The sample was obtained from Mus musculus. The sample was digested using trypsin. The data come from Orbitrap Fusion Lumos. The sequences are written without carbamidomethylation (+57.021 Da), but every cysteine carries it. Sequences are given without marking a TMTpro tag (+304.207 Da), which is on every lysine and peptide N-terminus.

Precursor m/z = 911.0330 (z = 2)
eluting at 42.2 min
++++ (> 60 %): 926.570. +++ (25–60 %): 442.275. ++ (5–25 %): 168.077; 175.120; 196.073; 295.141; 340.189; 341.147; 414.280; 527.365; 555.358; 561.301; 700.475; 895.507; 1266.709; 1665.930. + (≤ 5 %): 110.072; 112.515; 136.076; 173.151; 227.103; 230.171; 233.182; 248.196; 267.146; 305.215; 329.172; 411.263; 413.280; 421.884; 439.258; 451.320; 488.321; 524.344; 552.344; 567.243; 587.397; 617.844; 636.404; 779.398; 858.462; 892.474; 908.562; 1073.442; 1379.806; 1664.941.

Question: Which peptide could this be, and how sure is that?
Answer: HLPGADPELVLLSR
Certainty: near certain, 99%

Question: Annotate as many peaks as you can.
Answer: y8 926.570 | b1 442.275 | y12 1266.709 | b2 555.358 | a1 414.280 | y6 700.475 | internal-PEL 340.189 | b8++ 561.301 | y1 175.120 | b6 895.507 | internal-PGAD 341.147 | a2 527.365 | whole tag 305.215 | internal-PELV 439.258 | imm(H) 110.072 | y13 1379.806 | b9++ 617.844 | internal-PELVL 552.344 | internal-PGADPE 567.243 | internal-PE 227.103 | y8-H2O 908.562 | y4 488.321 | internal-VLLS 413.280